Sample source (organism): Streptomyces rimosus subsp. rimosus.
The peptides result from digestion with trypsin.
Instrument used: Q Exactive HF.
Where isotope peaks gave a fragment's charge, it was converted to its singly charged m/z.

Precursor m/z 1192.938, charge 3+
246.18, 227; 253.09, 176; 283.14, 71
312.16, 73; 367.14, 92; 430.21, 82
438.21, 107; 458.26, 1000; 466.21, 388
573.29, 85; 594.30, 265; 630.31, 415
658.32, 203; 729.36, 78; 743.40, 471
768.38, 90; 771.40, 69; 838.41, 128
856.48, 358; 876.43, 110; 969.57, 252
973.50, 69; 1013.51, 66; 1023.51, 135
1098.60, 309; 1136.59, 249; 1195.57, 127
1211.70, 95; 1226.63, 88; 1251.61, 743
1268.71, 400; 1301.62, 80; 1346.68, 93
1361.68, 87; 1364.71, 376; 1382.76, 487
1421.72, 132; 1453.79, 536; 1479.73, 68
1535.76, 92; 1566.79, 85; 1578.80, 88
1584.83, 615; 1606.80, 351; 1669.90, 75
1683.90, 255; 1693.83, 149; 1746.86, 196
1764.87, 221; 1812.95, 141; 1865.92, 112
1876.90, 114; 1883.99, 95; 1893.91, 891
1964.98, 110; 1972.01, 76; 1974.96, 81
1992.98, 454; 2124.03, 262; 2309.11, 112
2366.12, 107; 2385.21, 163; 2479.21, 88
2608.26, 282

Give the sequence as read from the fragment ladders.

The precursor is at m/z 1192.938, its charge is 3+, and its neutral mass is 3575.792 Da.

y series, read from the C-terminus, starting from water plus a proton (19.018):
y2 246.18: +227.16 = perhaps K + V (order unknown)
y4 458.26: +212.08 = perhaps D + P (order unknown)
y5 573.29: +115.03 = D
y6 630.31: +57.02 = G
y7 743.40: +113.09 = L/I
y8 856.48: +113.08 = L/I
y9 969.57: +113.09 = L/I
y10 1098.60: +129.03 = E
y11 1211.70: +113.10 = L/I
y12 1268.71: +57.01 = G
y13 1382.76: +114.05 = N
y14 1453.79: +71.03 = A
y15 1584.83: +131.04 = M
y16 1683.90: +99.07 = V
y17 1812.95: +129.05 = E
y18 1883.99: +71.04 = A
What is left from the last y ion to MH+: 1692.81 = an unread stretch

Here is the b series, read from the N-terminus and starting from a proton (1.007):
b2 253.09: +252.08 = perhaps D + H (order unknown)
b3 367.14: +114.05 = N
b4 466.21: +99.07 = V
b5 594.30: +128.09 = K
b ion 876.43: +282.13 = an unread stretch
b ion 1023.51: +147.08 = F
b ion 1136.59: +113.08 = L/I
b ion 1251.61: +115.02 = D
b ion 1364.71: +113.10 = L/I
b ion 1421.72: +57.01 = G
b ion 1535.76: +114.04 = tentatively N, or G + G
b ion 1606.80: +71.04 = A
b ion 1693.83: +87.03 = S
b ion 1764.87: +71.04 = A
b ion 1893.91: +129.04 = E
b ion 1992.98: +99.07 = V
b ion 2124.03: +131.05 = M
b ion 2309.11: +185.08 = perhaps A + N, or G + Q (order unknown)
b ion 2366.12: +57.01 = G
b ion 2479.21: +113.09 = L/I
b ion 2608.26: +129.05 = E

Reading, N- to C-terminus: (252.08 Da)NVK(282.13 Da)FLDLG(114.04 Da)ASAEVMANGLELLLGD(212.08 Da)(227.16 Da) (unresolved stretches are given as masses). L is written for L/I.

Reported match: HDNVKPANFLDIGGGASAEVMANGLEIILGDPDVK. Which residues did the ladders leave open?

252.08 Da is HD, whose residues add up to 252.086.
282.13 Da is PAN, whose residues add up to 282.133.
114.04 Da is GG, whose residues add up to 114.043.
212.08 Da is PD, whose residues add up to 212.080.
227.16 Da is VK, whose residues add up to 227.163.
The whole peptide comes to 3575.793 Da, against 3575.792 measured.

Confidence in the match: secure
Peak assignments: 246.18 [y2+]; 458.26 [y4+]; 573.29 [y5+]; 630.31 [y6+]; 743.40 [y7+]; 856.48 [y8+]; 969.57 [y9+]; 1098.60 [y10+]; 1211.70 [y11+]; 1268.71 [y12+]; 1382.76 [y13+]; 1453.79 [y14+]; 1584.83 [y15+]; 1683.90 [y16+]; 1812.95 [y17+]; 1883.99 [y18+]; 253.09 [b2+]; 367.14 [b3+]; 466.21 [b4+]; 594.30 [b5+]; 876.43 [b8+]; 1023.51 [b9+]; 1136.59 [b10+]; 1251.61 [b11+]; 1364.71 [b12+]; 1421.72 [b13+]; 1535.76 [b15+]; 768.38 [b15++]; 1606.80 [b16+]; 1693.83 [b17+]; 1764.87 [b18+]; 1893.91 [b19+]; 1992.98 [b20+]; 2124.03 [b21+]; 2309.11 [b23+]; 2366.12 [b24+]; 2479.21 [b25+]; 2608.26 [b26+]; 430.21 [b8-NH3++]; 1346.68 [b12-H2O+]; 838.41 [b17-H2O++]; 1746.86 [b18-H2O+]; 1876.90 [b19-NH3+]; 1974.96 [b20-H2O+]; 438.21 [a4+]; 1578.80 [a16+]; 1865.92 [a19+]; 1964.98 [a20+]; 283.14 [internal PAN]; 312.16 [internal PDV]; 658.32 [internal PANFLD]